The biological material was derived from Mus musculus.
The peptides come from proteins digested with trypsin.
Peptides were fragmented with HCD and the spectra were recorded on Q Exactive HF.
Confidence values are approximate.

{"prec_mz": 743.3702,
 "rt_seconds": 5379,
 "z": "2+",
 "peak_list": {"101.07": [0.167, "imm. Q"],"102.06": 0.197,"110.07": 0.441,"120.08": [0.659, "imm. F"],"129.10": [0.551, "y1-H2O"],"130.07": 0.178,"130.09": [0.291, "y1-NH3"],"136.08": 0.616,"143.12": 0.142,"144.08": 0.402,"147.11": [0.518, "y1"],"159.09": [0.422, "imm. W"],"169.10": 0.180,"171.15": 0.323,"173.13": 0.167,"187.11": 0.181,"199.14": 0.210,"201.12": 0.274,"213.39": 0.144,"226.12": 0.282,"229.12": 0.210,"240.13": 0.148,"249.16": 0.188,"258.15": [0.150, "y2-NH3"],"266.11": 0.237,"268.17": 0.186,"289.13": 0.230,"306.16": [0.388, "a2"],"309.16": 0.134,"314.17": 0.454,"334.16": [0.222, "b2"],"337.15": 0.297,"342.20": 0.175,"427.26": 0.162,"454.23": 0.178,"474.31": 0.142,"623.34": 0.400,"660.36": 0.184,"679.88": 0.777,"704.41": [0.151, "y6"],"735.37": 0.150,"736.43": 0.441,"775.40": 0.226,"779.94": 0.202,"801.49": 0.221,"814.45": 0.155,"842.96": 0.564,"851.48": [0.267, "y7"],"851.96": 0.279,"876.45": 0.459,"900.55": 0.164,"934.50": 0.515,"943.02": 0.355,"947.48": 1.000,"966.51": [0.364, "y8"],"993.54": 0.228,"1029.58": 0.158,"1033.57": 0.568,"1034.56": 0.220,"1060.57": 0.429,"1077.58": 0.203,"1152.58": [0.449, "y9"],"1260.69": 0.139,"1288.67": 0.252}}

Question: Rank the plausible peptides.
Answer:
1. WFWDFATRTQK - very strong, 99%

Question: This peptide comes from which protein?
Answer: Hemopexin (Hpx, Q91X72), residues 167 to 177; number of other genes with the same peptide: 1.

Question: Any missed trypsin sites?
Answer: 1, on the C-terminal side of R8.

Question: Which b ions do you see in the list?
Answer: b2.